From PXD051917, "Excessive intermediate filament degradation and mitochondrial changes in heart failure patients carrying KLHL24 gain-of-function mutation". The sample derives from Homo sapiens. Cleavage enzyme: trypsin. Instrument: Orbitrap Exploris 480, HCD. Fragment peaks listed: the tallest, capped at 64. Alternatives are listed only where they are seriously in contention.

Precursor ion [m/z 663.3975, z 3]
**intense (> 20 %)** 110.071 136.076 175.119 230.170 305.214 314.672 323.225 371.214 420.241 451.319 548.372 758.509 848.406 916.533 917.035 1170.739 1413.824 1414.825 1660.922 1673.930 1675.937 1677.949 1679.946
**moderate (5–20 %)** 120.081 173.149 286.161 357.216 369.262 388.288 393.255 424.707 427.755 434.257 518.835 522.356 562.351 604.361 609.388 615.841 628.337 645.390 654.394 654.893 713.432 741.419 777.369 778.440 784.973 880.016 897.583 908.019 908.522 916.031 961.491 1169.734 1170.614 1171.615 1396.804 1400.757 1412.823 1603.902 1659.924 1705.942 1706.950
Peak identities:
305.214  whole tag
420.241  b1
451.319  y1
548.372  y2
615.841  b8^2+
758.509  y4
777.369  b4
784.973  y11^2+
848.406  b5
897.583  y5-NH3
961.491  b6
Candidates:
1. (+304.21)-DQDNAIIRPLPK(+304.21) (confidence 0.99)
PTMs: a TMTpro tag on the N-terminus and a TMTpro tag on K12
Calculated mass: 1987.1712 Da
Share of listed intensity explained: 20%
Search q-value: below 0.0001
Precursor neutral mass: 1987.171 Da